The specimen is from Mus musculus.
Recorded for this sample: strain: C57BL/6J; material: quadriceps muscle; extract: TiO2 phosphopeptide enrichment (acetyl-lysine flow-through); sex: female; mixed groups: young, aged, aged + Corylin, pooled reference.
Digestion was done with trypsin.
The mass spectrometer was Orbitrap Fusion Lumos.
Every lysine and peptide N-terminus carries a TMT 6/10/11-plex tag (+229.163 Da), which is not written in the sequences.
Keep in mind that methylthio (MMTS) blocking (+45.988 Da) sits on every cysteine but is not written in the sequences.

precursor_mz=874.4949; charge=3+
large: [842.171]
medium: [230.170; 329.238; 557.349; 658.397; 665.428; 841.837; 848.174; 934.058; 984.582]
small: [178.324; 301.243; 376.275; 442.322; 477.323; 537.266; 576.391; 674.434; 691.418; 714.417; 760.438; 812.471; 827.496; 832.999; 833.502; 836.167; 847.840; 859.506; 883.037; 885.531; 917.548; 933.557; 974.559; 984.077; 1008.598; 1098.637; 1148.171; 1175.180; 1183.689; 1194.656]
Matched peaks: {"230.170": "tag ion", "301.243": "a1", "329.238": "b1", "376.275": "y1", "442.322": "b2", "477.323": "y2", "537.266": "int. PGPVAD", "557.349": "b3", "576.391": "y3", "658.397": "b4", "665.428": "y8-H3PO4²⁺", "691.418": "y4", "714.417": "y8²⁺", "760.438": "y5-H3PO4", "812.471": "b6", "832.999": "b12²⁺", "833.502": "b12²⁺ M+1", "841.837": "prec-H3PO4³⁺", "859.506": "y6-H3PO4", "933.557": "y14-H3PO4²⁺", "934.058": "y14-H3PO4²⁺ M+1", "974.559": "b15-H3PO4²⁺", "984.077": "y15-H3PO4²⁺", "984.582": "y15-H3PO4²⁺ M+1", "1008.598": "b8", "1194.656": "b10"}
Call: VLDTPGPVADLKVS[Phospho]DVTK
Conf.: firm
Modified residues: phosphorylation on S14; Mass error: -2.6 ppm; Bonds covered: 12 of 17; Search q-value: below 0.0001; Protein: Titin (Ttn, A2ASS6); Position in protein: 20484-20501; Organism: Mus musculus; Observed mass: 2620.463 Da; Order not fixed by the main ion series: P5-G6, P7-V8, A9-D10, L11-K12, V13-S14